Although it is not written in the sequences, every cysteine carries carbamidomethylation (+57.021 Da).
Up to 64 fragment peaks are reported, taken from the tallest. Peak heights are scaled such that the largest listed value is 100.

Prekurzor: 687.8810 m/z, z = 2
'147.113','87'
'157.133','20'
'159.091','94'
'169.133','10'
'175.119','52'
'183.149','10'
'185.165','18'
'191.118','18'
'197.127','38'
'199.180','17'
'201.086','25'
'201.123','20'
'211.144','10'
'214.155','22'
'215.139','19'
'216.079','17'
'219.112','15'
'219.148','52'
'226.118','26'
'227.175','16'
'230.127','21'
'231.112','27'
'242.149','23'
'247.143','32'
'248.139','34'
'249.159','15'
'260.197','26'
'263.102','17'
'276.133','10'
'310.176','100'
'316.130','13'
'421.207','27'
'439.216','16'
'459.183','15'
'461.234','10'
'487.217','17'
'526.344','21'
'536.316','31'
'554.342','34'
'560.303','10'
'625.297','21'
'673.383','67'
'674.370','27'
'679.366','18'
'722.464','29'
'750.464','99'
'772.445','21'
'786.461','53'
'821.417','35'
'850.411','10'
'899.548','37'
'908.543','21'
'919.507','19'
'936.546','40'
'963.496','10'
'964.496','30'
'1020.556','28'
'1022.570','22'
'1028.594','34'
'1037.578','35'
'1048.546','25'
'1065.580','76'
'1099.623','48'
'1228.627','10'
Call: QFAEILHFTLR (0.99)
Modifications: none; Formula: C65H99N17O16; Calculated mass: 1373.7456 Da; Error: +1.4 ppm; Intensity explained: 23%; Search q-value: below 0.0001; Source protein: CYFIP-related Rac1 interactor B (CYRIB, Q9NUQ9); Position in protein: 131-141; Protein's organism: Homo sapiens; Stretches of unproven order: Q1-F2, F8-L10
Marked peaks: 175.12: y1, 248.14: a2, 276.13: b2, 459.18: b4-NH3, 536.32: y4, 673.38: y5, 679.37: p-NH3²⁺, 786.46: y6, 821.42: b7-H2O, 899.55: y7, 1028.59: y8, 1099.62: y9

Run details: The biological source of the sample is Homo sapiens. The study asks how loss of the E3 ubiquitin ligase TRAF7, mutated in meningioma, rewires the proteome of primary meningeal cells. These shotgun proteome runs likely compare TRAF7 knockdown (shTRAF7) with GFP control knockdown (shGFP), in triplicate. Sample conditions: material: primary meningeal cells; extract: tryptic digest, total proteome. The peptides come from proteins digested with trypsin. Acquisition was done on Q Exactive HF.